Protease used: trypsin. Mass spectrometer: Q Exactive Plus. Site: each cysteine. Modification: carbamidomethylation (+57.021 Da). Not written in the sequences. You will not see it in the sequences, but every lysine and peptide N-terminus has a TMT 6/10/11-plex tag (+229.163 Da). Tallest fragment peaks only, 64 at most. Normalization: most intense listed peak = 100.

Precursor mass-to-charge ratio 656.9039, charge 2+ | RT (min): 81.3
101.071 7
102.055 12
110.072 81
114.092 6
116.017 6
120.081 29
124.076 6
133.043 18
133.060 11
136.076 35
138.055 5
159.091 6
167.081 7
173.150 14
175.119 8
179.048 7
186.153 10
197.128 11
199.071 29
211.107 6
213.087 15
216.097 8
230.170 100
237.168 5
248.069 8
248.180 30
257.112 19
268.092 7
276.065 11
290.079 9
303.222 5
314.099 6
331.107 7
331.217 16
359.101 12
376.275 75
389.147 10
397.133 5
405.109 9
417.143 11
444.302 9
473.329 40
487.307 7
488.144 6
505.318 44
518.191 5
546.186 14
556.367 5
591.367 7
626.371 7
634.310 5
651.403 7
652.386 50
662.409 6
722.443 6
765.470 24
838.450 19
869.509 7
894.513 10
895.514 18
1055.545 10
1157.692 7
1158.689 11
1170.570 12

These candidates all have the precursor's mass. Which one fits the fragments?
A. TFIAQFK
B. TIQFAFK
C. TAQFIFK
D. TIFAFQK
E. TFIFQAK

The answer is TIFAFQK, option D.

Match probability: 0.99
Peak labels:
y1: 376.275
y3: 651.403
y4: 722.443
y5: 869.509
b1: 331.217
b2: 444.302
b3: 591.367
b4: 662.409
y2-17: 487.307
a1: 303.222
immonium Q: 101.071
immonium F: 120.081
cleaved tag: 230.170